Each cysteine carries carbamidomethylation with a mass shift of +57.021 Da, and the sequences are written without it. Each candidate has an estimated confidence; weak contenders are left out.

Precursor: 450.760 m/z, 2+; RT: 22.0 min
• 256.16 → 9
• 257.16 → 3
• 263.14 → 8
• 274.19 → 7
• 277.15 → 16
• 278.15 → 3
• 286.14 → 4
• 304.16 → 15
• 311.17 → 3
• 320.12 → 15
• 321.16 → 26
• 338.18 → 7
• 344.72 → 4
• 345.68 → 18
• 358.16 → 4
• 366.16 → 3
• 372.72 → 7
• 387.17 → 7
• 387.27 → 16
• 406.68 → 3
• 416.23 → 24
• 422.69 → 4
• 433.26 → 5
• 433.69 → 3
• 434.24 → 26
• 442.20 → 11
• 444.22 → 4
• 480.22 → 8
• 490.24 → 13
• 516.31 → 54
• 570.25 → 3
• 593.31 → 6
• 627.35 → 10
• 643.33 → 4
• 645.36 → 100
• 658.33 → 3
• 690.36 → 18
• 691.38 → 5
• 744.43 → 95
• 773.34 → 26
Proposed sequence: GVVEELVR
How sure: 0.99
Modified residues: none | Theoretical neutral mass: 899.5076 Da | Backbone bonds with an ion: 5 of 7 | From protein: histidine kinase (MXAN_0195, Q1DFU6) | Protein positions: 952-959 | Species: Myxococcus xanthus | Neutral mass: 899.505 Da
Peak identities:
• 256.16 → 9 b3
• 257.16 → 3 y2-NH3
• 263.14 → 8 unassigned
• 274.19 → 7 y2
• 277.15 → 16 unassigned
• 278.15 → 3 unassigned
• 286.14 → 4 unassigned
• 304.16 → 15 unassigned
• 311.17 → 3 unassigned
• 320.12 → 15 unassigned
• 321.16 → 26 unassigned
• 338.18 → 7 unassigned
• 344.72 → 4 unassigned
• 345.68 → 18 unassigned
• 358.16 → 4 int VEE
• 366.16 → 3 unassigned
• 372.72 → 7 y6^2
• 387.17 → 7 unassigned
• 387.27 → 16 y3
• 406.68 → 3 unassigned
• 416.23 → 24 unassigned
• 422.69 → 4 unassigned
• 433.26 → 5 unassigned
• 433.69 → 3 unassigned
• 434.24 → 26 unassigned
• 442.20 → 11 unassigned
• 444.22 → 4 unassigned
• 480.22 → 8 unassigned
• 490.24 → 13 unassigned
• 516.31 → 54 y4
• 570.25 → 3 unassigned
• 593.31 → 6 unassigned
• 627.35 → 10 unassigned
• 643.33 → 4 unassigned
• 645.36 → 100 y5
• 658.33 → 3 unassigned
• 690.36 → 18 unassigned
• 691.38 → 5 unassigned
• 744.43 → 95 y6
• 773.34 → 26 unassigned

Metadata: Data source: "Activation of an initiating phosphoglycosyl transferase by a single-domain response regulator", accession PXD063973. This sample is of Myxococcus xanthus DK 1622 origin. Sample conditions: strain: DK1622 background; material: cells. Digest: trypsin. Spectra from Orbitrap Exploris 480, fragmentation method HCD.